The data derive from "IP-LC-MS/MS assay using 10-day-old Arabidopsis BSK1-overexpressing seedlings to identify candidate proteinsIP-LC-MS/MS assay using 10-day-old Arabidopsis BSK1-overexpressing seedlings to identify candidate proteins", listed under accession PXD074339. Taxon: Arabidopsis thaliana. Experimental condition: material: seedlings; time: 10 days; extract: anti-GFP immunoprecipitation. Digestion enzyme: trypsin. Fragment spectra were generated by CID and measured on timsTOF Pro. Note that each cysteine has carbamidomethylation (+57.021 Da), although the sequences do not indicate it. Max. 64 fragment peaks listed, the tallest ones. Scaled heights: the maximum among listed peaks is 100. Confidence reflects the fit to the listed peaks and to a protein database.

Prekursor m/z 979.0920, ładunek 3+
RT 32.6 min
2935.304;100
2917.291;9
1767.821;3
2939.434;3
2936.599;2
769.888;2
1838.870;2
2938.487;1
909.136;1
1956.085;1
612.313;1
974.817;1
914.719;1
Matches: {"CLGHFTKHEILSDDNAWNCENCSK": "60%"}
Fragment matches:
612.31 → b(10)^2+
769.89 → b(13)^2+
1767.82 → b(15)
1838.87 → b(16)